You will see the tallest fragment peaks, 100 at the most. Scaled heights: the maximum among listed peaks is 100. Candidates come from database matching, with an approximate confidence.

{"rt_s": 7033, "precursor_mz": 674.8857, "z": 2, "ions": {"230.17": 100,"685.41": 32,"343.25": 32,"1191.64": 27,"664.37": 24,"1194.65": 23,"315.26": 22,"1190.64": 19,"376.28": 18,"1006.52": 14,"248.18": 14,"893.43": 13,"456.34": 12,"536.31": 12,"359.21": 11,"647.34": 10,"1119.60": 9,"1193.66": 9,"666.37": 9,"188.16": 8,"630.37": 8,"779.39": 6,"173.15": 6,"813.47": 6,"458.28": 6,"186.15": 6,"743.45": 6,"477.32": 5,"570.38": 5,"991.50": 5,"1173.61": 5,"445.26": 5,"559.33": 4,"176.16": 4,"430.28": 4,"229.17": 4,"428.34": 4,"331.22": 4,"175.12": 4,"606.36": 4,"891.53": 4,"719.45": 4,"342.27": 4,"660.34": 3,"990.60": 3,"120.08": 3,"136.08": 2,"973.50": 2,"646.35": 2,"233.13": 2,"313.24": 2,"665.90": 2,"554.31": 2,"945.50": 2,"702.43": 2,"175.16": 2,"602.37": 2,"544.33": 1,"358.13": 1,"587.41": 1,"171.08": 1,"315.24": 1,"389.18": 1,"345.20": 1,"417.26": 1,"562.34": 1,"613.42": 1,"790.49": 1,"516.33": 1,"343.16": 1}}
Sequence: (+229.16)-LLNDQC(+57.02)K(+229.16)
Certainty: 99%
PTMs: a TMT 6/10/11-plex tag on the N-terminus, carbamidomethylation on C6 and a TMT 6/10/11-plex tag on K7
Mass error: -1.3 ppm
Backbone bonds with an ion: 6 of 6
Organism: Homo sapiens
Neutral mass: 1347.757 Da
Stretches of unproven order: none
Ions assigned: intact tag at 230.17; b4 at 685.41; b1 at 343.25; y3 at 664.37; a1 at 315.26; y1 at 376.28; y6 at 1006.52; y5 at 893.43; b2 at 456.34; y2 at 536.31; y3-NH3 at 647.34; precursor-NH3++ at 666.37; y4 at 779.39; b5 at 813.47; b3 at 570.38; a2 at 428.34; b6 at 973.50; y3-H2O at 646.35; a6 at 945.50; internal NDQ at 358.13; internal LND at 343.16
Another precursor seems to contribute: (+229.16)-EVTAIETK(+229.16), 2+, precursor 674.91. Ions: b2 at 458.28; y2 at 477.32; b3 at 559.33; y3 at 606.36; b4 at 630.37; y4 at 719.45; b5 at 743.45; y5 at 790.49; y6 at 891.53

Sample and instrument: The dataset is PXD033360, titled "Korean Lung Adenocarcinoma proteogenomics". The sample material stems from Homo sapiens. Conditions of this sample: material: lung tissue; clinical group: never-smoker lung adenocarcinoma without EGFR or ALK alteration; extract: tryptic peptides, high-pH reversed-phase fraction, global proteome; fraction: 7. The digest was prepared with trypsin. Fragmentation by HCD; spectra measured on Q Exactive.